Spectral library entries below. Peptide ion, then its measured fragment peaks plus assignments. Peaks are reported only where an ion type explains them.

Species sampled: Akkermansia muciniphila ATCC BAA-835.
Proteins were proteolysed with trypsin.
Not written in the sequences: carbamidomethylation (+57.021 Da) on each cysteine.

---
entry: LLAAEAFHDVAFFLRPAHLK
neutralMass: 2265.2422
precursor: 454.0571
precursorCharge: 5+
productMz: [199.18,633.34,657.02,227.18,590.33,201.09,517.62,157.13,253.10,707.40,173.09,260.20,491.30,680.70,566.65,775.92,565.34,272.13,417.77,564.83,285.13,185.13,600.35,298.22,649.88,183.08,286.14,400.16,242.19]
ab: [100.0,54.1,47.0,33.3,21.5,19.8,18.7,17.4,15.0,13.2,12.2,11.9,11.1,10.8,10.5,10.1,9.6,9.0,7.3,7.1,6.9,6.3,5.4,4.8,4.3,3.9,3.6,3.5,3.1]
label: ["a2","y16+++","y17+++","b2","y15+++","AE internal","y13+++","LA-CO internal","HD internal","y12++","AE-CO internal","y2","y8++","y18+++","y14+++","y13++","y5","AAE internal","y7++","y9++","FH internal","LA internal","y10++","b3","y11++","AE-H2O internal","DVA internal","FHD internal","y2-H2O"]
Posterior probability: 99%

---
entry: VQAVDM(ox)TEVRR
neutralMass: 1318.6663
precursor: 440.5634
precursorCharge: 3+
productMz: [546.78,228.13,211.10,602.79,610.80,602.29,215.65,407.54,511.25,479.26,286.14,462.23,461.73,330.69]
ab: [100.0,25.0,19.9,18.3,14.4,12.4,9.4,8.8,8.5,6.9,6.9,5.3,5.1,4.1]
label: ["y9++","b2","b2-NH3","y10-NH3++ isotope","y10++","y10-NH3++","y3++","y10+++","y8++","y8-CH4SO++","AVD internal","y7++ isotope","y7++","y5++"]
Posterior probability: 98%

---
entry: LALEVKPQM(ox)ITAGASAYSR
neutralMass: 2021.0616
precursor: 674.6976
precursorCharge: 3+
productMz: [185.13,157.13,711.34,782.38,919.48,883.43,243.13,798.41,862.93,583.28,748.88,298.21,684.84,427.26,228.17,496.25,654.32,620.85,215.14,314.17,342.20,526.32,955.00,175.12,513.79,612.34,887.48,413.24,611.85,501.25,996.51,399.26,1369.66,425.22,1368.66,853.93,652.84,1304.66,1026.57,442.22,498.33,653.37]
ab: [100.0,81.1,79.2,58.2,50.7,40.7,35.9,32.5,30.8,29.5,27.9,21.7,21.6,17.6,17.5,16.8,16.5,14.8,14.0,13.1,13.0,12.3,12.1,11.7,10.1,9.7,9.1,9.1,9.0,9.0,8.7,8.1,7.7,7.4,7.3,7.2,6.9,6.7,6.5,6.4,5.3,5.2]
label: ["b2","a2","y7","y8","y17++","y9","LE internal","y15++","y16++","y5","y14++","b3","y13++","b4","VK internal","y4","y6","b11++","IT internal","ALE internal","LEV internal","b5","y18++","y1","b9++","b11-NH3++","y17-CH4SO++","ALEV internal","b11-H2O++","KPQM(ox) internal","y10","a4","y13 isotope","y3","y13","y16-H2O++","y13-CH4SO++","y13-CH4SO","b9","y9++","a5","p-CH4SO+++"]
Posterior probability: 99%

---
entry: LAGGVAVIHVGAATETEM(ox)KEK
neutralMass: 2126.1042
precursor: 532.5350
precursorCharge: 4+
productMz: [157.13,648.33,185.13,214.12,285.15,577.30,865.45,780.39,672.02,829.93,723.85,171.11,228.14,251.15,209.14,629.32,237.14,276.15,391.19,655.32,350.22,1210.56,610.32,551.28]
ab: [100.0,61.8,40.1,33.7,20.8,20.5,19.4,15.6,15.0,14.7,11.4,11.2,10.2,9.3,8.0,7.8,6.2,6.0,5.6,5.6,5.2,5.0,5.0,4.7]
label: ["a2","y19+++","b2","GGV internal","AGGV internal","y16+++","y16++","y14++","y20+++","y15++","y13++","VA internal","GVA internal","IH internal","HV-CO internal","y18+++","HV internal","y4++","y6++","y12++","VIH internal","y11","y17+++","y4"]
Posterior probability: 99%

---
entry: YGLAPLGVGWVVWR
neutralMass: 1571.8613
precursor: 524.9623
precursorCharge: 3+
productMz: [559.33,460.27,159.09,802.44,244.11,672.37,175.12,361.20,745.41,216.11,405.21,268.16,334.17,221.09,183.15,344.17,211.14,644.38,343.18,502.26,828.46,958.52,367.23,654.36,771.44,242.15,377.22,230.64,373.21,584.84,615.36,282.18,1014.55,364.70,214.12]
ab: [100.0,90.0,76.0,72.0,51.6,46.9,42.2,34.4,31.2,25.1,20.3,19.9,19.2,19.0,16.9,16.8,16.1,12.9,12.7,12.3,12.0,11.6,10.5,9.5,8.7,7.2,7.0,7.0,6.7,6.5,6.0,5.8,5.4,5.2,4.4]
label: ["y4","y3","imm W","y6","GW internal","b7","y1","y2","y5","GW-CO internal","b4","PLG internal","b3","b2","PL-CO internal","y2-NH3","PL internal","a7","VGW internal","b5","b9","y8","PLGV internal","b7-H2O","b8","GLA internal","a4","y3++","y5++","y10++","b6","LAP internal","b10","y5-NH3++","GVG internal"]
Posterior probability: 99%